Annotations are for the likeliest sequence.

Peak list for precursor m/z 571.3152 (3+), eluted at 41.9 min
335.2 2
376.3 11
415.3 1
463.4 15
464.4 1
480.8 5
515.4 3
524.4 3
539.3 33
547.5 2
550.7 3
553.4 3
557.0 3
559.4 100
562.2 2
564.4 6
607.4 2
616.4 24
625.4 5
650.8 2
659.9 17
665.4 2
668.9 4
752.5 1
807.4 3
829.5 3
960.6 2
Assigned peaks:
376.3 → y(1)
463.4 → y(2)
564.4 → y(3)
665.4 → y(4)
752.5 → y(5)
557.0 → y(8)(2+)
829.5 → b(5)
960.6 → b(6)
480.8 → b(6)(2+)
524.4 → b(7)(2+)
625.4 → b(9)(2+)
668.9 → b(10)(2+)
515.4 → b(7)-18(2+)
616.4 → b(9)-18(2+)
659.9 → b(10)-18(2+)
464.4 → y(2) M+1
Candidate sequences: {"(+229.16)-LQETQMSTTSK(+229.16)": "fairly high"}
Mass error: +0.6 ppm
Explained intensity: 41%
From protein: Homeobox protein cut-like 1 (CUX1, P39880)
Location: 179-189
Species: Homo sapiens
Order not shown by the fragments: L1-E3, T4-Q5

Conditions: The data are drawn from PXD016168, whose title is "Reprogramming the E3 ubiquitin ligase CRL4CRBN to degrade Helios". Species: Homo sapiens. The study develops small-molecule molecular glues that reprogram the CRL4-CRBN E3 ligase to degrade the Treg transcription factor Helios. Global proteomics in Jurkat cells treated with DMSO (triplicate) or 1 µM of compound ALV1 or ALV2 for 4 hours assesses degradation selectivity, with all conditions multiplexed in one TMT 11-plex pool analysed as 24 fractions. Experimental condition: run type: fraction series; strain: Jurkat; material: cells; health: T-cell acute lymphoblastic leukemia cell line; time: 4 hours; tmt channels: vehicle (DMSO) x3, ALV1 1 µM, ALV2 1 µM; fraction: 10. The digestion used trypsin. Run on Orbitrap Fusion Lumos, fragmented with CID. The fragment scans are low resolution (about ±0.5 m/z).